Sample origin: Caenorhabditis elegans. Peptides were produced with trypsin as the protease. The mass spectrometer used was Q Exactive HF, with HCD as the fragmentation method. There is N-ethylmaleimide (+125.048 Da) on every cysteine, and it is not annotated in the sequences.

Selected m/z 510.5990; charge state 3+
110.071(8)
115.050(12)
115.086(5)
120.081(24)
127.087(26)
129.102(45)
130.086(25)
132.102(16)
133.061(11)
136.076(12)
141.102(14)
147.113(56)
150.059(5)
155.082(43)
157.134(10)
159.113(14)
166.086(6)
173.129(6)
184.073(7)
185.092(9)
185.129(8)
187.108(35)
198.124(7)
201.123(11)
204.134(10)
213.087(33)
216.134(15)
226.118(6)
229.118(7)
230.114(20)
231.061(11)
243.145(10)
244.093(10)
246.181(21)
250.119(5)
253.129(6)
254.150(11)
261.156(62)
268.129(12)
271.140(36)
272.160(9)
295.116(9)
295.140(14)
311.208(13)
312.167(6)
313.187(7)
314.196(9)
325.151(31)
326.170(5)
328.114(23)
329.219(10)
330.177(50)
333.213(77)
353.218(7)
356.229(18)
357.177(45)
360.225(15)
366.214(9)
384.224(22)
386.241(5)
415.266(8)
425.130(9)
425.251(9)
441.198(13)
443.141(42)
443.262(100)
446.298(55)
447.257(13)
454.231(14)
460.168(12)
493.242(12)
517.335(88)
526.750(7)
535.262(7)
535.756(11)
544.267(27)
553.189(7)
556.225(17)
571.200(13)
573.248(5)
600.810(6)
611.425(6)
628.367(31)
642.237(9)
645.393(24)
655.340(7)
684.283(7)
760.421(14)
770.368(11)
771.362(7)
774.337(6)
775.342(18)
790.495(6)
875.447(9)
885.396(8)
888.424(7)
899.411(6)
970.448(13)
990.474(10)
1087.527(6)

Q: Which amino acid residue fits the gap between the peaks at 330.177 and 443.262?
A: Subtraction gives 113.085, which matches the residue mass of leucine or isoleucine (L/I) (113.084).

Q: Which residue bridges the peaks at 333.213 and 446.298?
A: Delta = 113.085; match: leucine or isoleucine (L/I) (residue mass 113.084).

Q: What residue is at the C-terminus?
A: K (lysine).

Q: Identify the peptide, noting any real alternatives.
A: SK(+114.04)LPDDDQAISVK
Chance of being right: 99%

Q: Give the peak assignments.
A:
b3: 443.262
y5: 517.335
y3: 333.213
y1: 147.113
y4: 446.298
b2: 330.177
y1-H2O: 129.102
internal-PDDD: 443.141
y6-NH3: 628.367
y10^2+: 544.267
y1-NH3: 130.086
y6: 645.393
internal-PDD: 328.114
y2: 246.181
y7: 760.421
internal-PDDDQ: 571.200
internal-LPDD: 441.198
b6: 770.368
internal-AIS-H2O: 254.150
y10-NH3^2+: 535.756
y9: 990.474
y8: 875.447
b3-H2O: 425.251
internal-PDDDQA: 642.237
internal-AIS: 272.160
y6-H2O^2+: 314.196
a3: 415.266
b7: 885.396
internal-QAI: 313.187
y10-H2O^2+: 535.262
b5: 655.340
y10: 1087.527
y11^2+: 600.810
b2-H2O: 312.167
internal-LPD: 326.170

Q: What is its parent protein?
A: Decapping nuclease (eol-1, A5JYX9), residues 275 to 287.

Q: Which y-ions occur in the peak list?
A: y1, y2, y3, y4, y5, y6, y7, y8, y9, y10 and y11.

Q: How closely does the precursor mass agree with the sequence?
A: Since the calculated m/z is 510.5984, the error works out to +1.2 ppm.